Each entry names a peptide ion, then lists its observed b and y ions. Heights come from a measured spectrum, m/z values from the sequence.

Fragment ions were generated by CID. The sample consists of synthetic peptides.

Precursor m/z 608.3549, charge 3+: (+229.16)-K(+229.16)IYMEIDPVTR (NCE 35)
294.218 : 2 b1 2+
350.703 : 3 y6 2+
432.291 : 5 b3 2+
472.288 : 65 y4
497.812 : 4 b4 2+
562.333 : 9 b5 2+
587.315 : 4 y5
618.875 : 4 b6 2+
676.388 : 100 b7 2+
700.399 : 2 y6
724.915 : 2 b8 2+
774.449 : 4 b9 2+
824.973 : 2 b10 2+
829.441 : 1 y7
960.482 : 1 y8
1123.545 : 1 y9

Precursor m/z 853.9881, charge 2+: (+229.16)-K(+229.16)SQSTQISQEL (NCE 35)
495.803 : 3 b5 2+
559.832 : 38 b6 2+
587.428 : 6 b1
616.374 : 44 b7 2+
659.890 : 19 b8 2+
674.460 : 2 b2
723.919 : 40 b9 2+
788.441 : 100 b10 2+
802.519 : 5 b3
889.551 : 3 b4
990.598 : 5 b5
1118.657 : 12 b6
1120.548 : 1 y10
1231.741 : 15 b7
1318.773 : 4 b8

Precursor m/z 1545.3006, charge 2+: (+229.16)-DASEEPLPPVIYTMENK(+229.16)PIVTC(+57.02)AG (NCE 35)
503.266 : 9 b3
632.309 : 25 b4
717.360 : 4 y7
761.352 : 57 b5
858.404 : 30 b6
913.473 : 2 y14 2+
971.488 : 100 b7
1011.534 : 2 y16 2+
1060.060 : 4 y17 2+
1068.541 : 8 b8
1074.618 : 11 y8
1165.594 : 2 b9
1187.124 : 33 b17 2+
1188.661 : 11 y9
1229.650 : 2 y20 2+
1235.651 : 4 b18 2+
1264.662 : 15 b10
1292.193 : 19 b19 2+
1317.703 : 7 y10
1341.727 : 19 b20 2+
1373.206 : 3 y23 2+
1377.746 : 21 b11
1392.251 : 7 b21 2+
1448.744 : 8 y11
1472.266 : 7 b22 2+
1507.785 : 8 b23 2+
1549.792 : 1 y12
1641.857 : 4 b13
1712.855 : 40 y13
1772.898 : 4 b14
1825.939 : 12 y14
1901.940 : 7 b15
1925.007 : 2 y15

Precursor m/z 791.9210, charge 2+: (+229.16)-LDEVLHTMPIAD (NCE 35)
318.166 : 1 y3
343.254 : 12 b1
415.219 : 65 y4
449.229 : 1 y8 2+
458.281 : 15 b2
468.771 : 18 b6 2+
519.295 : 65 b7 2+
546.259 : 15 y5
563.284 : 16 y10 2+
584.815 : 54 b8 2+
587.324 : 13 b3
620.798 : 1 y11 2+
633.342 : 22 b9 2+
647.307 : 4 y6
686.392 : 23 b4
689.884 : 95 b10 2+
725.402 : 100 b11 2+
784.366 : 4 y7
799.476 : 34 b5
897.450 : 4 y8
936.535 : 32 b6
996.518 : 3 y9
1037.583 : 30 b7
1125.561 : 8 y10
1168.623 : 85 b8
1240.588 : 2 y11

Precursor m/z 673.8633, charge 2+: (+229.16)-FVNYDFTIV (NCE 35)
1015.509 : 25 b6
1116.556 : 100 b7

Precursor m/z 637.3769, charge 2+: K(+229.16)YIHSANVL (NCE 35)
386.239 : 3 b4 2+
429.755 : 4 b5 2+
465.274 : 5 b6 2+
503.282 : 1 y5
521.328 : 4 b2
522.295 : 36 b7 2+
571.830 : 100 b8 2+
771.471 : 7 b4
858.503 : 2 b5
929.541 : 1 b6

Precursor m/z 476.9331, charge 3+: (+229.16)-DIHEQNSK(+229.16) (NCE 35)
232.158 : 2 y2 2+
289.179 : 3 y3 2+
298.174 : 31 b3 2+
345.197 : 75 b1
353.208 : 3 y4 2+
362.695 : 54 b4 2+
376.276 : 38 y1
417.730 : 7 y5 2+
426.724 : 100 b5 2+
458.281 : 27 b2
463.308 : 52 y2
483.746 : 12 b6 2+
486.259 : 7 y6 2+
527.262 : 13 b7 2+
542.801 : 53 y7 2+
577.351 : 73 y3
595.340 : 65 b3
705.409 : 22 y4
724.383 : 25 b4
834.452 : 10 y5

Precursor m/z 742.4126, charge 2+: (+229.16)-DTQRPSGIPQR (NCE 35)
345.197 : 4 b1
400.230 : 5 y3
513.314 : 1 y4
519.794 : 2 y9 2+
542.801 : 1 b8 2+
570.336 : 100 y5
574.303 : 1 b3
591.327 : 1 b9 2+
655.357 : 5 b10 2+
657.368 : 1 y6
730.405 : 5 b4
754.421 : 15 y7
1084.595 : 6 b8
1139.628 : 3 y10
1309.706 : 6 b10

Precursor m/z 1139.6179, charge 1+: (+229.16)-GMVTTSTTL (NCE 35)
418.232 : 29 b2
517.301 : 52 b3
618.348 : 52 b4
719.396 : 60 b5
806.428 : 64 b6
907.476 : 89 b7
1008.523 : 100 b8

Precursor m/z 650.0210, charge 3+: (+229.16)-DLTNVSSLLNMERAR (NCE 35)
201.632 : 8 y3 2+
246.156 : 8 y2
345.197 : 52 b1
388.695 : 4 y6 2+
402.257 : 12 y3
445.237 : 8 y7 2+
458.281 : 24 b2
501.779 : 8 y8 2+
531.300 : 12 y4
559.329 : 36 b3
588.811 : 12 y10 2+
638.346 : 56 y11 2+
662.340 : 12 y5
673.372 : 84 b4
695.367 : 8 y12 2+
745.891 : 28 y13 2+
772.440 : 36 b5
776.383 : 32 y6
802.433 : 100 y14 2+
851.953 : 44 b13 2+
859.472 : 28 b6
887.472 : 64 b14 2+
889.467 : 16 y7
946.504 : 32 b7
1002.551 : 4 y8
1059.588 : 12 b8
1172.672 : 4 b9
1546.798 : 4 b12

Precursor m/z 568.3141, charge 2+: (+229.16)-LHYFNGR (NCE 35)
175.119 : 8 y1
232.140 : 3 y2
247.130 : 3 y4 2+
343.254 : 45 b1
346.183 : 5 y3
395.726 : 5 b4 2+
397.191 : 16 y6 2+
452.748 : 23 b5 2+
480.313 : 49 b2
481.258 : 31 b6 2+
493.252 : 20 y4
643.377 : 28 b3
656.315 : 42 y5
790.445 : 17 b4
793.374 : 100 y6
904.488 : 12 b5
961.509 : 23 b6

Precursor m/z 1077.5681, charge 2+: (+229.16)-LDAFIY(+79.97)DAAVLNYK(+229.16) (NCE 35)
343.254 : 3 b1
376.276 : 18 y1
458.281 : 51 b2
529.318 : 22 b3
539.339 : 16 y2
561.821 : 1 y8 2+
653.382 : 31 y3
676.387 : 30 b4
683.336 : 2 y9 2+
739.878 : 2 y10 2+
766.466 : 53 y4
789.471 : 24 b5
813.413 : 2 y11 2+
848.931 : 7 y12 2+
865.534 : 24 y5
906.445 : 7 y13 2+
936.572 : 20 y6
1007.609 : 100 y7
1032.500 : 32 b6
1122.636 : 17 y8
1147.527 : 65 b7
1218.565 : 19 b8
1289.602 : 26 b9
1365.665 : 23 y9
1388.670 : 37 b10
1478.749 : 17 y10
1501.754 : 17 b11
1615.797 : 7 b12
1625.818 : 18 y11
1696.855 : 32 y12
1778.860 : 8 b13
1811.882 : 10 y13